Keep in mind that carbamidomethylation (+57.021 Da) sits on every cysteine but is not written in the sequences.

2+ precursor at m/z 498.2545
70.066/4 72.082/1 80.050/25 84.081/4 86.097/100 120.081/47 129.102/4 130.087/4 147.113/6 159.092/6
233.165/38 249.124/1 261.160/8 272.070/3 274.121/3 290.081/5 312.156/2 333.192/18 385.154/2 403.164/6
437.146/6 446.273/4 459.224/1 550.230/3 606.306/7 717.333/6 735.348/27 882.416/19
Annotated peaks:
m/z 147.11: y1 +K
m/z 333.19: y2 +W
m/z 446.27: y3 +L
m/z 606.31: y4 +C
m/z 735.35: y5 +E
m/z 882.42: y6 +F
m/z 261.16: b2 +LF
m/z 550.23: b4 +EC
m/z 129.10: y1-18
m/z 130.09: y1-17
m/z 717.33: y5-18
m/z 233.17: a2
m/z 272.07: internal EC-18
m/z 274.12: internal CL
m/z 290.08: internal EC
m/z 385.15: internal ECL-18
m/z 403.16: internal ECL
m/z 437.15: internal FEC
m/z 84.08: immonium K-17
m/z 86.10: immonium L/I
m/z 120.08: immonium F
m/z 159.09: immonium W
Likeliest peptide: LFECLWK - almost certain, 99%
Molecular formula: C48H70N10O11S; Precursor mass error: -0.2 ppm; Matched intensity: 91%; Bond coverage: 6 of 6; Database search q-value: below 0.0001; Taxon: Nitrososphaera viennensis; Measured neutral mass: 994.494 Da; Residues whose order the peaks leave open: none

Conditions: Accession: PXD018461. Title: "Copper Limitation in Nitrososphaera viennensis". The analysed material came from Nitrososphaera viennensis EN76. Enzyme used for proteolysis: trypsin. Spectra from Q Exactive Plus. Fragment peaks have been charge-reduced to 1+ wherever their charge could be determined.